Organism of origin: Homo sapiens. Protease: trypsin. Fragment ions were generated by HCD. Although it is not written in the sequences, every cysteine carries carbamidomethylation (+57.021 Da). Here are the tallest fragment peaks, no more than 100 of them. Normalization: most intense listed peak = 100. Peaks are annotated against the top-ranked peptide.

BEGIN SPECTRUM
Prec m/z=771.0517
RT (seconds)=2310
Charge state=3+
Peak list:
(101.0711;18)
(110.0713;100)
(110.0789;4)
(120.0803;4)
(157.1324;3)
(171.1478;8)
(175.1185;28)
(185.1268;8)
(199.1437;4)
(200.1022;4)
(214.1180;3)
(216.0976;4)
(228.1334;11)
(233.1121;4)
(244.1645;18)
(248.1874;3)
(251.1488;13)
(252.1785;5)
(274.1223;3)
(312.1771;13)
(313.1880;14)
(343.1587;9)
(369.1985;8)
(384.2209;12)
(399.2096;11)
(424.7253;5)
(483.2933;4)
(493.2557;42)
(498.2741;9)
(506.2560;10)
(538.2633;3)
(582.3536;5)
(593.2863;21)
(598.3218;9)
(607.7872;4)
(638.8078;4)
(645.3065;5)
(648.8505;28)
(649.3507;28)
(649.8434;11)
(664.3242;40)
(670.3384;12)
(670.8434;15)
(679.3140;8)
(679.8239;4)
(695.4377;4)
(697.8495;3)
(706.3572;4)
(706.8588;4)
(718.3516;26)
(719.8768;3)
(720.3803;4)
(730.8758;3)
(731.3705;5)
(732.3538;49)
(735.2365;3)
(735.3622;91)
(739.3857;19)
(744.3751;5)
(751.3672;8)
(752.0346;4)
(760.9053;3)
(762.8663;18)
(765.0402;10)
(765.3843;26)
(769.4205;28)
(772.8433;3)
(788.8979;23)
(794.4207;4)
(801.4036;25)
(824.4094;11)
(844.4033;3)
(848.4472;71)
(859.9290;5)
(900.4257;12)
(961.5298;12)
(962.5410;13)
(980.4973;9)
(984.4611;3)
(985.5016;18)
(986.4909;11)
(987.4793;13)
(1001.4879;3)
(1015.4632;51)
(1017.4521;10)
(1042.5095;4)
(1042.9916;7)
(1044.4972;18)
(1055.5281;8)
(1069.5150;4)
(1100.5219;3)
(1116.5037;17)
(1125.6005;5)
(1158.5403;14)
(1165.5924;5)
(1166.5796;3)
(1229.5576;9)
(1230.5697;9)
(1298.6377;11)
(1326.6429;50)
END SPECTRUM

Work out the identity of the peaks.
y1 (175.1185); y2 (312.1771); y3 (369.1985); y4 (506.2560); y5 (593.2863); y6 (664.3242); y7 (735.3622); y8 (848.4472); y8^2 (424.7253); y9 (985.5016); y9^2 (493.2557); y11^2 (598.3218); y12^2 (648.8505); y13^2 (706.3572); y19^2 (1042.5095); b2 (228.1334); b8 (900.4257); b9 (1015.4632); b10 (1116.5037); b12 (1326.6429); b13^2 (732.3538); b14^2 (788.8979); b15^2 (824.4094); b16^2 (859.9290); y13-NH3^2 (697.8495); y18-NH3^2 (984.4611); precursor-H2O^3 (765.0402); precursor-NH3^3 (765.3843); LA-CO internal (157.1324); LA internal (185.1268); NV internal (214.1180); LH internal (251.1488); immonium H (110.0713); y12^2 isotope (649.3507); y13^2 isotope (706.8588)

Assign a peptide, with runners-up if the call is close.
INVMNRGDDTPLHLAASHGHR 99%

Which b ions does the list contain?
b2, b8, b9, b10, b12, b13, b14, b15 and b16.

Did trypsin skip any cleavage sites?
Yes: after R6 (1 in all).

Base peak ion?
The ion at m/z 110.0713 is immonium H, corresponding to the immonium ion of histidine.